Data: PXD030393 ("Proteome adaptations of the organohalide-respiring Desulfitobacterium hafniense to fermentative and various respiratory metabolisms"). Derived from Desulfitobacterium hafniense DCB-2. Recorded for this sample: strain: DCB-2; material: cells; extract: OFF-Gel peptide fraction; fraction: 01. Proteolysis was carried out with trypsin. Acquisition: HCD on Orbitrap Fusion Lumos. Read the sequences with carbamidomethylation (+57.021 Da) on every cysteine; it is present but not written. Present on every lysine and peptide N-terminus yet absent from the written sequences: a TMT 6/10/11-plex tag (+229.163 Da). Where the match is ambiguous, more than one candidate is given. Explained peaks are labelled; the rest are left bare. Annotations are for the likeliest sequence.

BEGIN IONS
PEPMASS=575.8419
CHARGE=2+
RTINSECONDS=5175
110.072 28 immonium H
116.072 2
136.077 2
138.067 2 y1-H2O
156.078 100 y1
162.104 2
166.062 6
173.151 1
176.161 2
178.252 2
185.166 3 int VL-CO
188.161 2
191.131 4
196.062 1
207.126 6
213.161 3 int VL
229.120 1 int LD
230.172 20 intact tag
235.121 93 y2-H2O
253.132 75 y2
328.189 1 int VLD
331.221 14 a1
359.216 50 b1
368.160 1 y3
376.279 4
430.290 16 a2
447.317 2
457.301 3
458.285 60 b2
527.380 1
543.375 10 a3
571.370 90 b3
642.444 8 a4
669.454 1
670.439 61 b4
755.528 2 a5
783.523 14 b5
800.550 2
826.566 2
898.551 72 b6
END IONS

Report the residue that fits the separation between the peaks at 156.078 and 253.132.
Difference 97.054, in line with proline (P) (residue mass 97.053).

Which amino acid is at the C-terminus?
Residue: histidine (H).

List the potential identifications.
EVLVLDPH
Match confidence: high
Alternatives: -

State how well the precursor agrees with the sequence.
Calc. m/z 575.8371, error +8.3 ppm.

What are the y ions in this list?
y1, y2 and y3.